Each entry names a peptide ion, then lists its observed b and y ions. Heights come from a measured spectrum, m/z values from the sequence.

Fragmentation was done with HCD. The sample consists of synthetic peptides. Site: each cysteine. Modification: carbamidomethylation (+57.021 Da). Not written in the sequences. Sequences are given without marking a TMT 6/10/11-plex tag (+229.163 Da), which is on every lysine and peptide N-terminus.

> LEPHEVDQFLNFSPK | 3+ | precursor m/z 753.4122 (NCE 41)
237.168 : 40 <y2²⁺>; 343.254 : 150 <b1>; 353.708 : 749 <b4²⁺>; 376.276 : 350 <y1>; 418.229 : 949 <b5²⁺>; 467.763 : 220 <b6²⁺>; 472.297 : 729 <b2>; 473.328 : 999 <y2>; 525.277 : 709 <b7²⁺>; 560.361 : 300 <y3>
569.350 : 310 <b3>; 589.306 : 290 <b8²⁺>; 662.840 : 50 <b9²⁺>; 706.409 : 180 <b4>; 707.429 : 190 <y4>; 821.472 : 110 <y5>; 835.451 : 110 <b5>; 934.556 : 70 <y6>; 1049.547 : 80 <b7>; 1081.624 : 10 <y7>
1177.605 : 20 <b8>

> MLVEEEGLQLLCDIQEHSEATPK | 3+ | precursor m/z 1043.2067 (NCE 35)
361.211 : 190 <b1>; 376.276 : 290 <y1>; 473.328 : 999 <y2>; 474.295 : 130 <b2>; 499.777 : 150 <y7²⁺>; 573.363 : 250 <b3>; 574.376 : 260 <y3>; 645.413 : 230 <y4>; 684.870 : 60 <y10²⁺>; 702.406 : 240 <b4>
774.456 : 210 <y5>; 822.398 : 50 <y12²⁺>; 831.448 : 250 <b5>; 861.488 : 420 <y6>; 878.940 : 30 <y13²⁺>; 960.491 : 270 <b6>; 998.547 : 270 <y7>; 1017.512 : 599 <b7>; 1127.589 : 140 <y8>; 1130.596 : 350 <b8>
1134.066 : 30 <b17²⁺>; 1177.582 : 30 <b18²⁺>; 1242.103 : 40 <b19²⁺>; 1255.648 : 90 <y9>; 1258.655 : 400 <b9>; 1278.128 : 40 <y20²⁺>; 1368.732 : 40 <y10>; 1371.739 : 190 <b10>; 1483.759 : 40 <y11>; 1484.823 : 140 <b11>
1643.790 : 60 <y12>; 1759.881 : 120 <b13>

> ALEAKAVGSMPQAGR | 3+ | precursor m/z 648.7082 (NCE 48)
175.119 : 759 <y1>; 232.140 : 100 <y2>; 301.207 : 999 <b1>; 303.178 : 140 <y3>; 414.291 : 400 <b2>; 431.236 : 40 <y4>; 486.318 : 390 <b5²⁺>; 521.837 : 340 <b6²⁺>; 528.289 : 420 <y5>; 543.334 : 539 <b3>
571.371 : 170 <b7²⁺>; 599.882 : 290 <b8²⁺>; 614.371 : 240 <b4>; 643.398 : 360 <b9²⁺>; 659.329 : 70 <y6>; 708.918 : 40 <b10²⁺>; 746.361 : 70 <y7>; 803.383 : 250 <y8>; 902.451 : 100 <y9>; 973.488 : 140 <y10>

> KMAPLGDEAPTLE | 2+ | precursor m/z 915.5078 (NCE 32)
148.060 : 40 <y1>; 261.145 : 210 <y2>; 362.192 : 50 <y3>; 459.245 : 519 <y4>; 528.836 : 40 <b6²⁺>; 530.282 : 60 <y5>; 586.349 : 629 <b7²⁺>; 587.428 : 120 <b1>; 650.870 : 759 <b8²⁺>; 686.389 : 999 <b9²⁺>
718.469 : 110 <b2>; 734.915 : 90 <b10²⁺>; 785.439 : 310 <b11²⁺>; 789.506 : 240 <b3>; 841.981 : 50 <b12²⁺>; 999.643 : 50 <b5>; 1041.510 : 10 <y10>; 1056.664 : 30 <b6>; 1171.691 : 130 <b7>; 1300.734 : 150 <b8>
1371.771 : 220 <b9>

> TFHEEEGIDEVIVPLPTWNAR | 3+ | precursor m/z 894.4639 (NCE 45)
175.119 : 230 <y1>; 246.156 : 60 <y2>; 308.176 : 519 <b3²⁺>; 331.218 : 260 <b1>; 360.199 : 50 <y3>; 372.698 : 669 <b4²⁺>; 437.219 : 669 <b5²⁺>; 478.286 : 709 <b2>; 501.740 : 430 <b6²⁺>; 530.251 : 999 <b7²⁺>
546.278 : 90 <y4>; 586.793 : 40 <b8²⁺>; 615.345 : 579 <b3>; 644.306 : 320 <b9²⁺>; 647.326 : 80 <y5>; 708.828 : 30 <b10²⁺>; 744.388 : 609 <b4>; 857.463 : 40 <y7>; 873.430 : 200 <b5>; 954.516 : 460 <y8>
1002.473 : 100 <b6>; 1053.584 : 90 <y9>; 1059.495 : 160 <b7>; 1166.668 : 60 <y10>; 1172.578 : 30 <b8>; 1287.605 : 60 <b9>; 1416.648 : 20 <b10>

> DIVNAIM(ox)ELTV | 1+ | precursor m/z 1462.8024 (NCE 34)
345.197 : 420 <b1>; 458.281 : 430 <b2>; 557.350 : 450 <b3>; 671.393 : 659 <b4>; 742.430 : 999 <b5>; 855.514 : 619 <b6>; 1002.549 : 110 <b7>; 1131.592 : 150 <b8>; 1244.676 : 60 <b9>; 1345.724 : 20 <b10>

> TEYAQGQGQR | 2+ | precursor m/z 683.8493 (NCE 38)
175.119 : 989 <y1>; 303.178 : 110 <y2>; 331.218 : 500 <b1>; 360.199 : 210 <y3>; 460.260 : 999 <b2>; 545.279 : 270 <y5>; 623.324 : 849 <b3>; 673.338 : 250 <y6>; 694.361 : 909 <b4>; 744.375 : 450 <y7>
822.419 : 709 <b5>; 879.441 : 410 <b6>; 907.438 : 819 <y8>; 1007.500 : 290 <b7>; 1036.481 : 430 <y9>; 1064.521 : 230 <b8>; 1192.580 : 210 <b9>

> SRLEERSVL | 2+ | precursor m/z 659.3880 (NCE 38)
132.102 : 40 <y1>; 231.170 : 30 <y2>; 317.202 : 60 <b1>; 358.219 : 70 <b4²⁺>; 473.303 : 120 <b2>; 474.303 : 260 <y4>; 500.790 : 460 <b6²⁺>; 501.291 : 90 <y8²⁺>; 544.307 : 190 <b7²⁺>; 593.841 : 370 <b8²⁺>
603.346 : 999 <y5>; 715.430 : 350 <b4>; 732.389 : 70 <y6>; 844.473 : 170 <b5>; 845.473 : 200 <y7>

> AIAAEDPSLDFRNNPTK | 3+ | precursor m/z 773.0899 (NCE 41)
287.692 : 30 <y3²⁺>; 301.207 : 999 <b1>; 376.276 : 320 <y1>; 414.291 : 559 <b2>; 477.323 : 100 <y2>; 479.785 : 40 <y6²⁺>; 485.328 : 450 <b3>; 553.319 : 999 <y7²⁺>; 556.366 : 300 <b4>; 574.376 : 450 <y3>
610.833 : 20 <y8²⁺>; 667.375 : 10 <y9²⁺>; 685.408 : 180 <b5>; 688.419 : 80 <y4>; 710.891 : 10 <y10²⁺>; 758.404 : 10 <b12²⁺>; 759.417 : 539 <y11²⁺>; 800.435 : 639 <b6>; 802.462 : 130 <y5>; 872.447 : 10 <b14²⁺>
897.488 : 10 <b7>; 916.971 : 10 <y14²⁺>; 984.520 : 30 <b8>; 1105.632 : 50 <y7>; 1212.631 : 40 <b10>; 1220.658 : 10 <y8>; 1359.699 : 30 <b11>; 1517.827 : 20 <y11>

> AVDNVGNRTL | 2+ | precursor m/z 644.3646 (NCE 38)
132.102 : 80 <y1>; 233.150 : 140 <y2>; 301.207 : 490 <b1>; 389.251 : 100 <y3>; 400.276 : 220 <b2>; 515.303 : 999 <b3>; 528.293 : 390 <b8²⁺>; 560.315 : 140 <y5>; 578.817 : 170 <b9²⁺>; 629.346 : 599 <b4>
659.383 : 90 <y6>; 728.414 : 310 <b5>; 773.426 : 999 <y7>; 785.435 : 220 <b6>; 899.478 : 150 <b7>; 987.522 : 240 <y9>

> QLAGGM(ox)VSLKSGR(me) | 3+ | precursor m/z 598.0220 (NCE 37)
189.135 : 559 <y1>; 246.156 : 120 <y2>; 333.188 : 170 <y3>; 345.727 : 60 <y4²⁺>; 358.229 : 999 <b1>; 402.269 : 230 <y5²⁺>; 445.785 : 220 <y6²⁺>; 471.313 : 470 <b2>; 495.319 : 220 <y7²⁺>; 542.350 : 360 <b3>
599.371 : 120 <b4>; 625.858 : 50 <y10²⁺>; 656.393 : 519 <b5>; 661.377 : 140 <y11²⁺>; 690.446 : 80 <y4>; 717.919 : 190 <y12²⁺>; 730.439 : 70 <b10²⁺>; 773.955 : 60 <b11²⁺>; 802.466 : 80 <b12²⁺>; 803.428 : 170 <b6>
890.562 : 110 <y6>; 989.630 : 40 <y7>

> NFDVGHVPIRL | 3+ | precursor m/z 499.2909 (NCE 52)
288.203 : 130 <y2>; 344.213 : 518 <b1>; 401.287 : 37 <y3>; 491.282 : 204 <b2>; 498.340 : 278 <y4>; 597.408 : 55 <y5>; 606.308 : 999 <b3>; 705.377 : 74 <b4>; 762.398 : 111 <b5>

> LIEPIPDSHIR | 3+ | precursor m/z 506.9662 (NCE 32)
175.119 : 40 <y1>; 256.651 : 20 <y4²⁺>; 288.203 : 20 <y2>; 343.254 : 60 <b1>; 362.690 : 340 <y6²⁺>; 425.262 : 20 <y3>; 456.338 : 170 <b2>; 512.294 : 250 <y4>; 585.381 : 999 <b3>; 627.321 : 120 <y5>
682.434 : 150 <b4>; 724.374 : 859 <y6>; 795.518 : 140 <b5>; 837.458 : 10 <y7>; 934.510 : 10 <y8>

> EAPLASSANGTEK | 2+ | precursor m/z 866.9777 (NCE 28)
359.213 : 500 <b1>; 376.276 : 250 <y1>; 430.250 : 999 <b2>; 1303.706 : 250 <y11>